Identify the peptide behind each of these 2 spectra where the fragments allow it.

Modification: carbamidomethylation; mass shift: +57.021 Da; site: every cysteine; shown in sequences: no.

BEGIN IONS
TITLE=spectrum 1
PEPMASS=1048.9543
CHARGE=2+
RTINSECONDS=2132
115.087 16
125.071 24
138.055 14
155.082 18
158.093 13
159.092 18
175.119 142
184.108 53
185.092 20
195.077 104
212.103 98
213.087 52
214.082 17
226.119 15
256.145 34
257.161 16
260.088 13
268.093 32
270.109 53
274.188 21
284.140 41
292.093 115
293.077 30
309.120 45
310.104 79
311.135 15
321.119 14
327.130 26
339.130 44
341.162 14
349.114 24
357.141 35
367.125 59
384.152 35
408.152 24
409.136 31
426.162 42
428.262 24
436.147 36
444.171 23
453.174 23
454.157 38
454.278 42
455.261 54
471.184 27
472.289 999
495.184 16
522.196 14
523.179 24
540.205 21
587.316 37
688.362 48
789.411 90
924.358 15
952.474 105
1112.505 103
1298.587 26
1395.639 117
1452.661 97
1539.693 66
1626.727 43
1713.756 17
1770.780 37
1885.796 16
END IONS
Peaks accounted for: 175.12 is y1 +R, 274.19 is y2 +V, 472.29 is y4 +PT, 587.32 is y5 +D, 688.36 is y6 +T, 789.41 is y7 +T, 952.47 is y8 +Y, 1112.51 is y9 +C, 1298.59 is y10 +W, 1395.64 is y11 +P, 1452.66 is y12 +G, 1539.69 is y13 +S, 1626.73 is y14 +S, 1713.76 is y15 +S, 1770.78 is y16 +G, 1885.80 is y17 +D, 212.10 is b2 +NP, 327.13 is b3 +D, 384.15 is b4 +G, 471.18 is b5 +S, 158.09 is y1-NH3, 257.16 is y2-NH3, 454.28 is y4-H2O, 455.26 is y4-NH3, 195.08 is b2-NH3, 309.12 is b3-H2O, 310.10 is b3-NH3, 367.13 is b4-NH3, 453.17 is b5-H2O, 454.16 is b5-NH3, 540.21 is b6-H2O, 184.11 is a2, 155.08 is int(GP), 185.09 is int(PD-CO), 213.09 is int(PD), 256.15 is int(PW-CO), 260.09 is int(DGS), 270.11 is int(PDG), 284.14 is int(PW), 341.16 is int(GPW), 357.14 is int(PDGS), 444.17 is int(PWC), 159.09 is imm(W)
Leading candidate: NPDGSSSGPWCYTTDPTVR (0.99)

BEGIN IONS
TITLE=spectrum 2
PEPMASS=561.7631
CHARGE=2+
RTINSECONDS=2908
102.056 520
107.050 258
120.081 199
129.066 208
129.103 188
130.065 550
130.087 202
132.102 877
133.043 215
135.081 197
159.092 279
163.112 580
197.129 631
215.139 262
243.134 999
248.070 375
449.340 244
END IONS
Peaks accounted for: 132.10 is y1 +L, 243.13 is b2 +EI, 102.06 is a1, 215.14 is a2, 248.07 is int(SC), 133.04 is imm(C(cam)), 159.09 is imm(W)
Leading candidate: EISCWSVEL (0.30)

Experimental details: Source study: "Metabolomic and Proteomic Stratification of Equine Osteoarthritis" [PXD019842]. Sampled organism(s): Equus caballus. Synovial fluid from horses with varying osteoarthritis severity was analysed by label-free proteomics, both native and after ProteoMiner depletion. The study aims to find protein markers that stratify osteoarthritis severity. The proteins underwent trypsin digestion. Analysis was carried out on Q Exactive.